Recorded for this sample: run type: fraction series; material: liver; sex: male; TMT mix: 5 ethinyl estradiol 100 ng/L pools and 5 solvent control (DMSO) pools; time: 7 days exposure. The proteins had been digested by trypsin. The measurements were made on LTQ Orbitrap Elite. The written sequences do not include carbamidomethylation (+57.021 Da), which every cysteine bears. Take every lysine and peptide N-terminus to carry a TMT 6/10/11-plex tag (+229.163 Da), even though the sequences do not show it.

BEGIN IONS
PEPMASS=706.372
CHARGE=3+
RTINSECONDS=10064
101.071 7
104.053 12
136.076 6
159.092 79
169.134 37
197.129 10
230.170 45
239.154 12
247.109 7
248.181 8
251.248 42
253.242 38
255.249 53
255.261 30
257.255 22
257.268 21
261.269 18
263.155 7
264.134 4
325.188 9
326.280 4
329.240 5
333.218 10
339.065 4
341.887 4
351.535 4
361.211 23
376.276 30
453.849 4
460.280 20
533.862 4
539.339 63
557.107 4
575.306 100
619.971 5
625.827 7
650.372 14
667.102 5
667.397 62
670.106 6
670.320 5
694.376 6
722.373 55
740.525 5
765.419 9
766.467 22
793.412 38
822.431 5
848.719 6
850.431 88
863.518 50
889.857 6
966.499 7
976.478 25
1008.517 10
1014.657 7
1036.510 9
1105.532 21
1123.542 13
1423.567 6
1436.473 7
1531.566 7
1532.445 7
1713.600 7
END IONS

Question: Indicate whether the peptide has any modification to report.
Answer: No, nothing to report.

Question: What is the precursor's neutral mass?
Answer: The calculation (m/z − 1.00728) × 3 returns 2116.094 Da.

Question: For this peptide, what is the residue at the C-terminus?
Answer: Lysine, symbol K.

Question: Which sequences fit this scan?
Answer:
* MVDFAGWSMPVQYK: 0.99

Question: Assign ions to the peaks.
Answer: 101.071 [imm. Q] | 104.053 [imm. M] | 136.076 [imm. Y] | 159.092 [imm. W] | 169.134 [int(PV-CO)] | 197.129 [int(PV)] | 230.170 [cleaved tag] | 325.188 [int(PVQ)] | 333.218 [a1] | 361.211 [b1] | 376.276 [y1] | 460.280 [b2] | 539.339 [y2] | 575.306 [b3] | 625.827 [y8-NH3²⁺] | 650.372 [y3-NH3] | 667.397 [y3] | 694.376 [a4] | 722.373 [b4] | 765.419 [a5] | 766.467 [y4] | 793.412 [b5] | 850.431 [b6] | 863.518 [y5] | 1008.517 [a7] | 1036.510 [b7] | 1105.532 [b8-H2O] | 1123.542 [b8]

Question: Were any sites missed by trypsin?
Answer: Missed cleavages: none.